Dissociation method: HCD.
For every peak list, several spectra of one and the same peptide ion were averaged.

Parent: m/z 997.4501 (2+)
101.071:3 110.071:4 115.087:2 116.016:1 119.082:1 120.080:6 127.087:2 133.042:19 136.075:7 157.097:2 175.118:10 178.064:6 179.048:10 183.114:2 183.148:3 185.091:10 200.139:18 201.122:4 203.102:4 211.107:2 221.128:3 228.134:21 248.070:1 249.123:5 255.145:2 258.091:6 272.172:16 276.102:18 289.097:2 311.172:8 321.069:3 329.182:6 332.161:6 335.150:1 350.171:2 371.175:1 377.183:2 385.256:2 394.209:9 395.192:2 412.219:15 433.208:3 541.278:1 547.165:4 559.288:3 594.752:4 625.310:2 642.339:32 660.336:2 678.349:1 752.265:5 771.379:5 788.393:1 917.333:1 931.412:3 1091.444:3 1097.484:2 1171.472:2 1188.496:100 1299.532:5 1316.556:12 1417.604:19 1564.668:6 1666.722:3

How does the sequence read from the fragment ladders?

A neutral mass of 1992.886 Da follows from the precursor at m/z 997.4501 with charge 2+.

y ions read from the C-terminal end; the starting point is water plus a proton (19.018):
y1 175.118: +156.100 = R
y2 272.172: +97.054 = P
y3 385.256: +113.084 = L/I
y5 642.339: +257.083 = a gap, perhaps E + Q
y6 771.379: +129.040 = E
y 931.412: +160.033 = a gap, perhaps C + G
y 1091.444: +160.032 = a gap, perhaps C + G
y 1188.496: +97.052 = P
y 1316.556: +128.060 = Q
y 1417.604: +101.048 = T
y 1564.668: +147.064 = F
From the last y ion to the whole peptide (MH+): 429.22 = an unread stretch

b ions read from the N-terminal end; the starting point is a proton (1.007):
b2 228.134: +227.127 = a gap, perhaps A + R, or L/I + N, or Q + V
b3 329.182: +101.048 = T
b 678.349: +349.167 = an unread stretch

b 329.182 plus y 1564.668 differs from the neutral mass plus two protons by 101.05 = T

That gives <227.127>TTFTQP<160.032><160.033>E<257.083>LPR; these steps do not settle the rest. Read L as L or I.

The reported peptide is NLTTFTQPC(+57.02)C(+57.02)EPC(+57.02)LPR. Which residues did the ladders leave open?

227.127 = NL (calculated 227.127)
160.032 = C(+57.02) (calculated 160.031)
160.033 = C(+57.02) (calculated 160.031)
257.083 = PC(+57.02) (calculated 257.083)
Peptide mass: 1992.886 Da (calculated).

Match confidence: firm
Explained peaks:
* 1188.496 = y9+
* 642.339 = y5+
* 228.134 = b2+
* 133.042 = imm. C(cam)
* 1417.604 = y11+
* 200.139 = a2+
* 272.172 = y2+
* 412.219 = b4-H2O+
* 1316.556 = y10+
* 185.091 = int TT-H2O
* 175.118 = y1+
* 311.172 = b3-H2O+
* 120.080 = imm. F
* 258.091 = int PC(+57.02)
* 1564.668 = y12+
* 332.161 = int TTF-H2O
* 329.182 = b3+
* 249.123 = int TF
* 1299.532 = y10-NH3+
* 771.379 = y6+
* 203.102 = int TT
* 547.165 = int PC(+57.02)C(+57.02)E
* 594.752 = y9++
* 1091.444 = y8+
* 931.412 = y7+
* 221.128 = int TF-CO
* 559.288 = b5-H2O+
* 101.071 = imm. Q
* 321.069 = int C(+57.02)C(+57.02)
* 377.183 = int FTQ
* 660.336 = b6-H2O+
* 211.107 = b2-NH3+
* 255.145 = y2-NH3+
* 350.171 = int TTF
* 385.256 = y3+
* 625.310 = y5-NH3+
* 1171.472 = y9-NH3+
* 678.349 = b6+
* 788.393 = b7-H2O+
* 371.175 = int PC(+57.02)L